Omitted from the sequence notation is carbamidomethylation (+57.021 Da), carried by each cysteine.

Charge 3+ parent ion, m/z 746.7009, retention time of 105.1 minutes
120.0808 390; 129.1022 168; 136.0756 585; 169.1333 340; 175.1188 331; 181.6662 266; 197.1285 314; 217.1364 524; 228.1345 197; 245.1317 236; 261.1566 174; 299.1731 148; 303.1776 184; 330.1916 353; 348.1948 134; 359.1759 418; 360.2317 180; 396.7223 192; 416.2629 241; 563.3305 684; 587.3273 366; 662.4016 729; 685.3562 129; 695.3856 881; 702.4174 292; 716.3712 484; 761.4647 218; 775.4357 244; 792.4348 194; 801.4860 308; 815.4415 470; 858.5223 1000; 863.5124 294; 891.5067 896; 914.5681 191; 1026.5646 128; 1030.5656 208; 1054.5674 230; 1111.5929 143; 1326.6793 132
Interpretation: MINLAYDDNGTGDPVVFIAGR (prob. 99%)
Modifications: none | Calculated monoisotopic mass: 2237.0787 Da | Precursor error: +1.0 ppm | Matched intensity: 51% | Protein match: Putative non-heme bromoperoxidase BpoC (bpoC, P9WNH1) | Location: 1-21 | Species: Mycobacterium tuberculosis | Measured neutral mass: 2237.081 Da
Assignments: 175.1188 (y1), 303.1776 (y3), 416.2629 (y4), 563.3305 (y5), 662.4016 (y6), 761.4647 (y7), 858.5223 (y8), 1030.5656 (y10), 245.1317 (b2), 359.1759 (b3), 217.1364 (a2), 169.1333 (int(PV-CO)), 197.1285 (int(PV)), 228.1345 (int(IN)), 299.1731 (int(NLA)), 348.1948 (int(LAY)), 120.0808 (immonium F), 136.0756 (immonium Y)
Likely co-fragmented peptide: RPLVNDPVYGSQLVTQLVNK [z=3] - 261.1566 (y2), 695.3856 (b6), 702.4174 (y6), 792.4348 (b7), 801.4860 (y7), 891.5067 (b8), 914.5681 (y8), 1054.5674 (b9), 1111.5929 (b10), 1326.6793 (b12)

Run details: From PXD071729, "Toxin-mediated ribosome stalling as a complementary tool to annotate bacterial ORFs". Species: Mycobacterium tuberculosis H37Rv. The study uses induction of the ribosome-stalling toxin VapC4 in Mycobacterium tuberculosis to find newly synthesized proteins and help annotate open reading frames. A vapC4 expression plasmid was induced (or not) with anhydrotetracycline in a parental strain and a vapBC4 deletion strain, and nascent proteins were labelled and enriched. Cleavage enzyme: trypsin. Source instrument: Orbitrap Eclipse.